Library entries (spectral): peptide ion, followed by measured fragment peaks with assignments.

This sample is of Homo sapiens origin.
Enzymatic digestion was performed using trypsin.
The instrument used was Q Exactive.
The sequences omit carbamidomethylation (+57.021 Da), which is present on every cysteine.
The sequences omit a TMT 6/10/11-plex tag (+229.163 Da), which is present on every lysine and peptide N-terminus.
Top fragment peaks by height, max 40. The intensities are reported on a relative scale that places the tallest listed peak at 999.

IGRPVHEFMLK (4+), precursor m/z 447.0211
#1 [102.056, 263] imm(E)
#2 [103.055, 52]
#3 [104.053, 174] imm(M)
#4 [110.072, 605] imm(H)
#5 [120.081, 999] imm(F)
#6 [230.170, 445] tag ion
#7 [231.114, 47]
#8 [240.661, 36]
#9 [248.181, 90]
#10 [249.125, 36]
#11 [315.261, 41] a1
#12 [324.706, 73]
#13 [343.254, 53] b1
#14 [359.253, 35] y1-NH3
#15 [367.229, 96]
#16 [376.276, 808] y1
#17 [376.754, 116] b5++
#18 [380.234, 37]
#19 [463.306, 144]
#20 [466.297, 101]
#21 [489.359, 473] y2
#22 [539.355, 49] b3-NH3
#23 [556.379, 39] b3
#24 [576.390, 62]
#25 [620.401, 133] y3
#26 [648.404, 44]
#27 [724.504, 184]
#28 [735.466, 79] b5-NH3
#29 [752.508, 35]
#30 [861.562, 473] a6
#31 [872.540, 44]
#32 [889.557, 532] b6
#33 [889.567, 39]
#34 [974.607, 37]
#35 [990.605, 299] a7
#36 [1001.588, 35]
#37 [1018.599, 618] b7
#38 [1120.664, 113]
#39 [1137.671, 118] a8
#40 [1165.668, 113] b8
How sure: 0.99

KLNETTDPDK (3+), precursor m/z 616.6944
#1 [110.071, 31]
#2 [156.123, 26]
#3 [158.133, 35]
#4 [169.097, 37]
#5 [173.150, 40]
#6 [175.119, 41]
#7 [176.160, 55]
#8 [178.248, 98]
#9 [186.153, 34]
#10 [188.160, 36]
#11 [230.170, 658] tag ion
#12 [247.197, 28]
#13 [294.218, 44] b1++
#14 [322.187, 31]
#15 [336.763, 42]
#16 [376.276, 363] y1
#17 [432.312, 37]
#18 [433.239, 26]
#19 [445.261, 39]
#20 [447.312, 56]
#21 [472.302, 71] b4++
#22 [480.782, 30]
#23 [491.302, 66] y2
#24 [519.353, 64]
#25 [529.322, 34]
#26 [559.433, 78] a1
#27 [587.428, 43] b1
#28 [588.355, 324] y3
#29 [786.560, 33] a3
#30 [814.555, 106] b3
#31 [874.517, 45]
#32 [915.604, 122]
#33 [1016.651, 49] a5
#34 [1044.647, 33] b5
#35 [1057.621, 26]
#36 [1074.643, 40]
#37 [1103.594, 45]
#38 [1214.749, 42]
#39 [1231.802, 999]
#40 [1260.720, 137] b7
How sure: 0.99

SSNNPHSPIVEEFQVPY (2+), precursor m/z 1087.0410
#1 [101.071, 92] imm(Q)
#2 [120.081, 136] imm(F)
#3 [175.119, 151]
#4 [183.149, 213] internal-PI-CO
#5 [186.087, 127]
#6 [211.144, 192] internal-PI
#7 [229.118, 103] internal-VE
#8 [230.170, 114] tag ion
#9 [235.119, 90] internal-PH
#10 [276.135, 119] internal-FQ
#11 [279.134, 666] y2
#12 [285.155, 122]
#13 [310.212, 134] internal-PIV
#14 [358.163, 71] internal-VEE
#15 [439.255, 105] internal-PIVE
#16 [604.327, 92] a4
#17 [631.840, 166] b10++
#18 [632.323, 768] b4
#19 [729.373, 81] b5
#20 [747.384, 81]
#21 [751.879, 74] b12-H2O++
#22 [838.439, 337] a6
#23 [843.430, 91]
#24 [866.432, 619] b6
#25 [925.465, 179] a7
#26 [935.453, 204] b7-H2O
#27 [953.464, 999] b7
#28 [1008.531, 73]
#29 [1020.508, 121]
#30 [1032.506, 79] b8-H2O
#31 [1050.517, 237] b8
#32 [1135.601, 267] a9
#33 [1146.586, 118]
#34 [1163.602, 389] b9
#35 [1234.678, 71]
#36 [1391.715, 154] b11
#37 [1503.747, 174]
#38 [1520.752, 289] b12
#39 [1640.841, 75]
#40 [1667.826, 77] b13
How sure: 0.99

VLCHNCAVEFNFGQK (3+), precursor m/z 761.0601
#1 [110.071, 770] imm(H)
#2 [120.081, 226] imm(F)
#3 [133.043, 107] imm(C(cam))
#4 [173.143, 53]
#5 [178.253, 63]
#6 [186.153, 65]
#7 [188.160, 81]
#8 [229.167, 61]
#9 [230.170, 999] tag ion
#10 [231.113, 82]
#11 [248.180, 206]
#12 [252.109, 92] internal-HN
#13 [301.244, 160] a1
#14 [315.259, 63]
#15 [329.238, 290] b1
#16 [376.276, 289] y1
#17 [435.744, 70]
#18 [439.746, 99]
#19 [442.323, 359] b2
#20 [484.736, 81]
#21 [497.261, 111]
#22 [511.345, 133]
#23 [542.768, 65] b7++
#24 [549.155, 66]
#25 [561.355, 194] y3
#26 [574.358, 243] a3
#27 [602.353, 668] b3
#28 [648.401, 57]
#29 [708.425, 90] y4
#30 [711.417, 505] a4
#31 [739.411, 393] b4
#32 [746.945, 52]
#33 [822.471, 57] y5
#34 [825.458, 135] a5
#35 [853.455, 514] b5
#36 [921.952, 52]
#37 [922.478, 218]
#38 [985.492, 132] a6
#39 [1013.484, 197] b6
#40 [1666.388, 51]
How sure: 0.99

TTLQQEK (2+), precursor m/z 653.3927
#1 [110.061, 28]
#2 [176.160, 188]
#3 [186.151, 28]
#4 [188.159, 122]
#5 [221.096, 26]
#6 [230.170, 999] tag ion
#7 [266.597, 24]
#8 [270.999, 28]
#9 [303.223, 123] a1
#10 [331.220, 189] b1
#11 [331.253, 27]
#12 [376.275, 350] y1
#13 [388.237, 36]
#14 [404.272, 40] a2
#15 [414.254, 36] b2-H2O
#16 [417.277, 35]
#17 [432.266, 214] b2
#18 [501.328, 35]
#19 [505.320, 179] y2
#20 [517.352, 57] a3
#21 [523.960, 26]
#22 [545.351, 179] b3
#23 [562.371, 32]
#24 [602.767, 33]
#25 [616.349, 93] y3-NH3
#26 [633.378, 112] y3
#27 [644.881, 117] precursor-NH3++
#28 [673.410, 235] b4
#29 [743.428, 41] y4-H2O
#30 [761.440, 184] y4
#31 [801.469, 125] b5
#32 [874.517, 97] y5
#33 [930.510, 126] b6
#34 [948.517, 50]
#35 [975.569, 109] y6
#36 [1076.626, 48]
#37 [1130.636, 49]
#38 [1131.610, 37]
#39 [1147.650, 414]
#40 [1151.627, 80]
How sure: 0.99

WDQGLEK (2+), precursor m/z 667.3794
#1 [110.071, 182]
#2 [136.076, 194]
#3 [173.150, 60]
#4 [176.160, 47]
#5 [178.249, 217]
#6 [186.153, 53]
#7 [188.160, 69]
#8 [230.170, 999] tag ion
#9 [273.213, 43]
#10 [301.245, 91]
#11 [329.239, 133]
#12 [345.197, 54]
#13 [376.277, 370] y1
#14 [388.256, 78] a1
#15 [416.250, 79] b1
#16 [491.305, 45]
#17 [505.319, 68] y2
#18 [531.278, 252] b2
#19 [541.320, 51]
#20 [593.281, 50]
#21 [618.404, 60] y3
#22 [628.347, 46]
#23 [644.381, 63]
#24 [658.379, 50] precursor-H2O++
#25 [659.337, 59] b3
#26 [675.427, 113] y4
#27 [711.393, 42]
#28 [716.360, 102] b4
#29 [718.431, 57]
#30 [729.404, 68]
#31 [785.474, 45] y5-H2O
#32 [801.450, 48] a5
#33 [803.488, 128] y5
#34 [829.443, 98] b5
#35 [918.514, 114] y6
#36 [958.494, 63] b6
#37 [1104.593, 54]
#38 [1175.637, 71]
#39 [1176.632, 237]
#40 [1178.647, 233]
How sure: 0.99